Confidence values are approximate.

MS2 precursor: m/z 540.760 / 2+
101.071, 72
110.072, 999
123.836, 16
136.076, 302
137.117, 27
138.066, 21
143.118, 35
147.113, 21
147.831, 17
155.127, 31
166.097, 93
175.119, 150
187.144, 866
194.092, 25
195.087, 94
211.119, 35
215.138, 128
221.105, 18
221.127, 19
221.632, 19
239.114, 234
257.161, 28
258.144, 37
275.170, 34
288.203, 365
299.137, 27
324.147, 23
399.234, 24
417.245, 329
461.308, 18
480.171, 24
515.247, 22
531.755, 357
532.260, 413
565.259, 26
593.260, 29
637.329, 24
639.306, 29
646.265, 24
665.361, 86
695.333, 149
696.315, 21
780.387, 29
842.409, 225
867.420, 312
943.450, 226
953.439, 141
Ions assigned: 175.119 y1, 288.203 y2, 417.245 y3, 695.333 y5, 842.409 y6, 943.450 y7, 239.114 b2, 399.234 y3-H2O, 515.247 y4-NH3, 221.105 b2-H2O, 646.265 b5-H2O, 211.119 a2, 531.755 precursor-H2O²⁺, 110.072 imm H, 136.076 imm Y, 532.260 precursor-H2O²⁺ M+1
Matches:
#1 HTFYN(deam)ELR, 99%
Modified residues: deamidation on N5
Formula: C49H69N13O15
Calculated monoisotopic mass: 1079.5036 Da
Matched intensity: 62%
Neutral mass: 1079.505 Da
Residues whose order the peaks leave open: Y4-N5

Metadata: Derived from Homo sapiens. Conditions of this sample: material: formalin-fixed paraffin-embedded tumor tissue; clinical group: diffuse large B-cell lymphoma; mixed: patient tumor and super-SILAC cell line standard; extract: tryptic peptides, strong anion exchange fractionation. Dissociation method: HCD.